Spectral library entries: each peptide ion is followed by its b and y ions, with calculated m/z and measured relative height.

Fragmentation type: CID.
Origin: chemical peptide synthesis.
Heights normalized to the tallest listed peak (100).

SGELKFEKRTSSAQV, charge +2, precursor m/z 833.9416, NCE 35
- mz[246.145]=3 <y(2)>
- mz[274.103]=7 <b(3)>
- mz[387.187]=9 <b(4)>
- mz[396.200]=1 <b(7)++>
- mz[515.282]=3 <b(5)>
- mz[538.298]=1 <b(9)++>
- mz[588.822]=1 <b(10)++>
- mz[592.294]=4 <y(6)>
- mz[632.338]=11 <b(11)++>
- mz[640.852]=18 <y(11)++>
- mz[662.351]=13 <b(6)>
- mz[675.854]=13 <b(12)++>
- mz[697.394]=44 <y(12)++>
- mz[711.373]=19 <b(13)++>
- mz[748.395]=16 <y(7)>
- mz[761.915]=5 <y(13)++>
- mz[775.402]=100 <b(14)++>
- mz[790.426]=5 <y(14)++>
- mz[791.393]=19 <b(7)>
- mz[876.490]=40 <y(8)>
- mz[919.488]=5 <b(8)>
- mz[1005.532]=28 <y(9)>
- mz[1075.589]=9 <b(9)>
- mz[1152.601]=64 <y(10)>
- mz[1176.637]=3 <b(10)>
- mz[1263.669]=3 <b(11)>
- mz[1280.696]=11 <y(11)>
- mz[1421.738]=6 <b(13)>

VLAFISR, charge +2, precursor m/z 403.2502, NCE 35
- mz[213.160]=38 <b(2)>
- mz[262.151]=4 <y(2)>
- mz[284.197]=10 <b(3)>
- mz[353.716]=2 <y(6)++>
- mz[375.235]=11 <y(3)>
- mz[431.265]=5 <b(4)>
- mz[522.303]=17 <y(4)>
- mz[544.349]=3 <b(5)>
- mz[593.341]=100 <y(5)>
- mz[706.425]=3 <y(6)>

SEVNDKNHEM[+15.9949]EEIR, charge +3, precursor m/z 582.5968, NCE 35
- mz[175.119]=4 <y(1)>
- mz[217.082]=27 <b(2)>
- mz[288.203]=42 <y(2)>
- mz[316.150]=5 <b(3)>
- mz[347.165]=1 <y(5)++>
- mz[411.687]=2 <y(6)++>
- mz[417.246]=7 <y(3)>
- mz[430.193]=3 <b(4)>
- mz[462.712]=11 <b(8)++>
- mz[480.216]=8 <y(7)++>
- mz[527.233]=25 <b(9)++>
- mz[537.238]=14 <y(8)++>
- mz[545.220]=23 <b(5)>
- mz[546.288]=14 <y(4)>
- mz[600.751]=2 <b(10)++>
- mz[601.285]=31 <y(9)++>
- mz[658.799]=19 <y(10)++>
- mz[665.272]=3 <b(11)++>
- mz[693.324]=19 <y(5)>
- mz[715.820]=100 <y(11)++>
- mz[729.794]=35 <b(12)++>
- mz[765.354]=69 <y(12)++>
- mz[786.336]=7 <b(13)++>
- mz[787.358]=7 <b(7)>
- mz[822.366]=10 <y(6)>
- mz[829.876]=3 <y(13)++>
- mz[924.417]=3 <b(8)>
- mz[959.425]=3 <y(7)>
- mz[1073.468]=2 <y(8)>

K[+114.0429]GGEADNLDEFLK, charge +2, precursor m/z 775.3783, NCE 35
- mz[260.197]=10 <y(2)>
- mz[300.167]=19 <b(2)>
- mz[357.188]=10 <b(3)>
- mz[393.672]=2 <b(7)++>
- mz[407.265]=27 <y(3)>
- mz[450.215]=2 <b(8)++>
- mz[486.231]=32 <b(4)>
- mz[497.248]=1 <y(8)++>
- mz[507.728]=2 <b(9)++>
- mz[536.308]=59 <y(4)>
- mz[557.268]=26 <b(5)>
- mz[572.249]=3 <b(10)++>
- mz[597.288]=2 <y(10)++>
- mz[625.799]=1 <y(11)++>
- mz[645.784]=5 <b(11)++>
- mz[651.335]=44 <y(5)>
- mz[654.309]=9 <y(12)++>
- mz[672.295]=45 <b(6)>
- mz[702.326]=4 <b(12)++>
- mz[764.419]=17 <y(6)>
- mz[786.338]=8 <b(7)>
- mz[878.462]=72 <y(7)>
- mz[899.422]=21 <b(8)>
- mz[993.489]=67 <y(8)>
- mz[1014.449]=43 <b(9)>
- mz[1064.526]=100 <y(9)>
- mz[1143.491]=26 <b(10)>
- mz[1193.568]=19 <y(10)>
- mz[1250.590]=72 <y(11)>
- mz[1290.560]=25 <b(11)>
- mz[1307.611]=35 <y(12)>
- mz[1403.644]=29 <b(12)>

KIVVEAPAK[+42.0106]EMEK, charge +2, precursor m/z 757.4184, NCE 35
- mz[242.186]=2 <b(2)>
- mz[276.155]=2 <y(2)>
- mz[341.255]=12 <b(3)>
- mz[407.196]=5 <y(3)>
- mz[437.721]=2 <y(7)++>
- mz[440.323]=18 <b(4)>
- mz[473.239]=1 <y(8)++>
- mz[536.238]=6 <y(4)>
- mz[569.366]=21 <b(5)>
- mz[587.295]=3 <y(10)++>
- mz[640.403]=36 <b(6)>
- mz[684.366]=1 <b(12)++>
- mz[693.371]=4 <y(12)++>
- mz[706.344]=5 <y(5)>
- mz[737.456]=1 <b(7)>
- mz[777.381]=3 <y(6)>
- mz[808.493]=3 <b(8)>
- mz[874.434]=100 <y(7)>
- mz[945.471]=65 <y(8)>
- mz[978.598]=6 <b(9)>
- mz[1074.514]=61 <y(9)>
- mz[1107.641]=8 <b(10)>
- mz[1173.582]=57 <y(10)>
- mz[1238.681]=5 <b(11)>
- mz[1272.650]=55 <y(11)>
- mz[1367.724]=8 <b(12)>
- mz[1385.734]=18 <y(12)>